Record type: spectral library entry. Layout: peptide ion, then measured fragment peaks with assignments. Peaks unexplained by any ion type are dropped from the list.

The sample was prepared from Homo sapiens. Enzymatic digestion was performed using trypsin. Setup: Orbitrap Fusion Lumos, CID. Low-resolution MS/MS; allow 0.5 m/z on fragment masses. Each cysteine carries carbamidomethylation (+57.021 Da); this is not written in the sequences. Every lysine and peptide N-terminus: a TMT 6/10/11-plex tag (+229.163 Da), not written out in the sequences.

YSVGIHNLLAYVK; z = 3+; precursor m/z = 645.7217
376.3, int 25 [y1]
377.3, int 5 [y1 isotope]
443.9, int 11 [b6++]
475.3, int 20 [y2]
476.3, int 6 [y2 isotope]
501.1, int 50 [b7++]
557.7, int 100 [b8++]
614.2, int 76 [b9++]
638.4, int 23 [y3]
639.4, int 12 [y3 isotope]
709.4, int 32 [y4]
731.3, int 29 [b11++ or b5-H2O]
749.4, int 6 [b5]
822.5, int 14 [y5]
886.5, int 2 [b6]
935.6, int 3 [y6]
Assignment confidence: 99%